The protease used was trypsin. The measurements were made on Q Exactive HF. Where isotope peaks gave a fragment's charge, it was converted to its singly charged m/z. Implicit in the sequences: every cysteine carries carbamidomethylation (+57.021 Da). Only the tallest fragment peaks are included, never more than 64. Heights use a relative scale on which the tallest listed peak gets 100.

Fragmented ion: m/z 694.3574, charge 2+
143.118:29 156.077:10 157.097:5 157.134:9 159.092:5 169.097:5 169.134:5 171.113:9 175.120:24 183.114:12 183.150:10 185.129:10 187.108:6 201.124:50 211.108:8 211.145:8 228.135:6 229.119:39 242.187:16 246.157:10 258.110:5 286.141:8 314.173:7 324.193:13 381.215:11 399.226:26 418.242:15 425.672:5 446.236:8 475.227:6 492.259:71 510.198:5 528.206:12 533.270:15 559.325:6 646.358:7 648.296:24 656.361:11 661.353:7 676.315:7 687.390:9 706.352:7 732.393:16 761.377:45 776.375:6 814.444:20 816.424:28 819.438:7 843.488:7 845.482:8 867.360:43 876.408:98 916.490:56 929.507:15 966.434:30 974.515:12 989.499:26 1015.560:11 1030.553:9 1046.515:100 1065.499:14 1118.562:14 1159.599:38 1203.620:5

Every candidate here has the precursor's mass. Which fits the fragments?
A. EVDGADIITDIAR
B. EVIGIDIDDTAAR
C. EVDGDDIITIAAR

EVIGIDIDDTAAR, labeled B. How many b and y ions does each candidate match? 4 for A, 12 for B and 4 for C.

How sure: almost certain
Peaks accounted for:
143.118,int. IG-28
171.113,int. IG
175.120,y1
201.124,a2
211.108,b2-18
229.119,b2
246.157,y2
286.141,int. GID
324.193,b3-18
381.215,b4-18
399.226,b4
418.242,y4
533.270,y5
648.296,y6
761.377,y7
876.408,y8
989.499,y9
1046.515,y10
1159.599,y11